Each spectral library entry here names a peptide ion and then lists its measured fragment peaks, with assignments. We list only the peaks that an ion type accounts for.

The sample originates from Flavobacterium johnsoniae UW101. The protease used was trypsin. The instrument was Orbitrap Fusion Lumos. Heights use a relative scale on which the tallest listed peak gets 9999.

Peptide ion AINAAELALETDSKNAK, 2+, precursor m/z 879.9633
157.1328/2949 = a2
185.1281/3300 = b2
186.0863/2165 = NA internal
257.1244/1639 = NAA internal
299.1707/6083 = b3
314.1706/2507 = AEL internal
370.2083/4741 = b4
386.1672/1618 = NAAE internal
460.2908/1617 = y4
547.3172/5825 = y5
553.2603/2661 = b6-NH3
570.2873/5307 = b6
763.3904/3901 = y7
892.4359/5766 = y8
1005.5191/7494 = y9
1076.5549/9999 = y10
1189.6375/8720 = y11
1318.6821/4687 = y12
1389.7166/3376 = y13
Confidence: 99%

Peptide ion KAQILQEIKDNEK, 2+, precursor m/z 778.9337
147.1124/1350 = y1
200.1026/2363 = AQ internal
200.1389/1928 = b2
310.1865/1249 = b3-H2O
311.1693/2092 = b3-NH3
313.1867/1625 = AQI internal
328.1974/2798 = b3
371.1926/1713 = LQE internal
390.1979/3998 = y3
413.2863/2405 = a4
441.2800/2909 = b4
484.2723/1296 = ILQE internal
505.2238/3758 = y4
554.3657/1456 = b5
615.3126/1264 = y5-H2O
633.3203/4249 = y5
679.3691/1727 = y11^2
714.8846/2926 = y12^2
746.4023/3470 = y6
770.4267/2984 = precursor-NH3^2
811.4682/1816 = b7
875.4462/3323 = y7
924.5470/2764 = b8
986.4802/2396 = y8-NH3
1003.5021/4945 = y8
1116.5841/9999 = y9
1167.6598/1972 = b10
1229.6681/2642 = y10
1230.6725/3150 = y10+i
1357.7170/1330 = y11
1428.7607/1883 = y12
Confidence: 99%

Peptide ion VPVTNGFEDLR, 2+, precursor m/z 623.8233
120.0802/1004 = Imm-F
169.1328/8502 = a2
175.1182/1535 = y1
197.1278/7748 = b2
288.2022/9999 = y2
296.1964/1251 = b3
298.1753/1560 = PVT internal
736.3608/1489 = y6
850.4020/2966 = y7
951.4492/7391 = y8
1050.5159/2864 = y9
Confidence: 99%

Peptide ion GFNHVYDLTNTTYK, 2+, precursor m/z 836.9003
147.1126/3091 = y1
177.1021/1478 = a2
209.1395/1506 = HV-CO internal
224.1141/2033 = NH-CO internal
237.1348/1399 = HV internal
252.1093/1888 = NH internal
310.1766/3581 = y2
351.1775/1267 = NHV internal
411.2246/1916 = y3
428.2046/7372 = a4
456.1997/6337 = b4
512.2721/2636 = y4
527.2734/4338 = a5
538.2413/1305 = b5-NH3
555.2678/6113 = b5
626.3150/1388 = y5
677.8383/902 = y11^2
678.3343/1164 = y11^2+i
718.3322/1896 = b6
727.3619/1752 = y6
833.3584/2452 = b7
840.4477/1970 = y7
946.4409/2231 = b8
955.4727/2462 = y8
1029.4801/1135 = b9-H2O
1047.4921/1632 = b9
1101.5199/1031 = y9-NH3
1118.5365/9999 = y9
1200.5804/944 = y10-NH3
1217.6034/4050 = y10
1218.5990/4155 = y10+i
Confidence: 99%

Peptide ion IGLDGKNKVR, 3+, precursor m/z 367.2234
143.1172/9999 = a2
171.1117/2319 = b2
175.1183/3862 = y1
186.1232/1769 = GK internal
351.2242/4875 = y6^2
408.7369/3921 = y7^2
493.7901/2339 = y9^2
499.2954/1822 = y4-NH3
516.3245/4692 = y4
701.4386/3425 = y6
816.4667/7250 = y7
Confidence: 99%